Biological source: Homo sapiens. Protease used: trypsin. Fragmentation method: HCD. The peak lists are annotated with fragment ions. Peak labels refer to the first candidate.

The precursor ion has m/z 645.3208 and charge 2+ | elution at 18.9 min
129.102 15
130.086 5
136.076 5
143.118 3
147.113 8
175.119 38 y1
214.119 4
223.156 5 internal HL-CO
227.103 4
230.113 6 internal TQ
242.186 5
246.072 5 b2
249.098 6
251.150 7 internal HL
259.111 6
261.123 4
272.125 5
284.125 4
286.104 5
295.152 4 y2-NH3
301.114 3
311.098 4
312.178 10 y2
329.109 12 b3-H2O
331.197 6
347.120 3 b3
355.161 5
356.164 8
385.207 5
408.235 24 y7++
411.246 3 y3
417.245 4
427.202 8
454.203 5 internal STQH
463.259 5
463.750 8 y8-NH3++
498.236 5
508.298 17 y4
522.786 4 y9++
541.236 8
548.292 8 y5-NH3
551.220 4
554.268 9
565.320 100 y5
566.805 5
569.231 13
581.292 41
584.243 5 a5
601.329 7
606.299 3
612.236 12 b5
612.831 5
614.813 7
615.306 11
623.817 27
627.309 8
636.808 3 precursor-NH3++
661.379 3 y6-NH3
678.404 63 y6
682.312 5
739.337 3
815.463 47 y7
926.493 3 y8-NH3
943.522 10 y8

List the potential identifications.
1. [Carbamyl]-N[Deamidated]STQHLGPVHR (99%)

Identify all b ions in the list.
b2, b3 and b5.

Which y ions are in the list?
y1, y2, y3, y4, y5, y6, y7, y8 and y9.

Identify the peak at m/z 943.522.
Peak at m/z 943.522, assigned y8: the last 8 residues (QHLGPVHR), charge 1+.

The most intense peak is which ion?
The peak at m/z 565.320 is the ion y5, which here means the last 5 residues (GPVHR), charge 1+.